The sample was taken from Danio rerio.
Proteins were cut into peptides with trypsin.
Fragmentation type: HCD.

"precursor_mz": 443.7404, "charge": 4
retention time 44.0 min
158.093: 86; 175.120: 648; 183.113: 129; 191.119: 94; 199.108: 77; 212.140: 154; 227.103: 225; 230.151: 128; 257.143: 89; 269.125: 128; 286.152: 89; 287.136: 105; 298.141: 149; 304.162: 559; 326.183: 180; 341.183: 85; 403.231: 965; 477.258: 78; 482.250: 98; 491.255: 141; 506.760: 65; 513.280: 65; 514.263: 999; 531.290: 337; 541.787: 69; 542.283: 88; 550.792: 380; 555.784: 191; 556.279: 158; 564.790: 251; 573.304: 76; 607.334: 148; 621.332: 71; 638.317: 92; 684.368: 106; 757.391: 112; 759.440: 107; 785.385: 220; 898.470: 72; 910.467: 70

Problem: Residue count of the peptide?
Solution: 16 residues in total.

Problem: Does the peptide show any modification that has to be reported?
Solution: No modifications to list.

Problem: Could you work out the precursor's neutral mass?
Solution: From (m/z − 1.00728) × 4 we get 1770.932 Da.

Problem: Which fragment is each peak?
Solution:
  175.120 y1
  304.162 y2
  403.231 y3
  531.290 y4
  556.279 b6
  684.368 b7
  910.467 b9
  491.255 b10 2+
  564.790 b11 2+
  621.332 b12 2+
  158.093 y1-NH3
  286.152 y2-H2O
  287.136 y2-NH3
  513.280 y4-H2O
  514.263 y4-NH3
  257.143 y4-H2O 2+
  326.183 b4-H2O
  482.250 b10-H2O 2+
  555.784 b11-H2O 2+
  199.108 int. PE-CO
  212.140 int. TK-H2O
  227.103 int. PE
  230.151 int. TK
  298.141 int. PEA
  341.183 int. KPD
  638.317 int. PDKPEA

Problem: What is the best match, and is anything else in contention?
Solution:
1. GGTKPDKPEAFLQVER (very strong, 99%)

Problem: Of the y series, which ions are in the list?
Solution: y1, y2, y3 and y4.

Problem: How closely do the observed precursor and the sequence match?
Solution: theoretical_mz=443.7389; error=+3.4 ppm.

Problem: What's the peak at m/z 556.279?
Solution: At m/z 556.279 the ion is b6, which denotes the first 6 residues (GGTKPD), charge 1+.